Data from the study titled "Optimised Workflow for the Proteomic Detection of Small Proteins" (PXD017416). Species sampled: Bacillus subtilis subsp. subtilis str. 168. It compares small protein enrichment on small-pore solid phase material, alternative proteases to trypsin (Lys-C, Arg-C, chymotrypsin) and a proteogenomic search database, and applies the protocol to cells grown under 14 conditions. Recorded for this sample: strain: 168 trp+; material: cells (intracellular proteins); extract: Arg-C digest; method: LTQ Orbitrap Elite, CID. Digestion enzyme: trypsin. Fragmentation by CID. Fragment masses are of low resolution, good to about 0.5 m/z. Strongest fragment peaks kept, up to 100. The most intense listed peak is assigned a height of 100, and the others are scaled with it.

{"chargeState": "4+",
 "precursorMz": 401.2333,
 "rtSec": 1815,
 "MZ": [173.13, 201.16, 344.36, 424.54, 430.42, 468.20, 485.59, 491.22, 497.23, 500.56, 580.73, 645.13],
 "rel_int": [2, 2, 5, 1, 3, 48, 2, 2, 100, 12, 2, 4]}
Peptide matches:
1. ISIEEVKHVAHLAR [0.90]
PTMs: none
Chemical formula: C71H120N22O20
Precursor mass error: -0.5 ppm
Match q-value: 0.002
From protein: Glutamyl-tRNA(Gln) amidotransferase subunit C (gatC, O06492)
Protein positions: 4-17
Protein's organism: Bacillus subtilis
Measured neutral mass: 1600.904 Da
Assignments: 497.23 y13^3+; 468.20 y12^3+; 344.36 y9^3+; 645.13 y11^2+; 430.42 y11^3+; 173.13 a2; 201.16 b2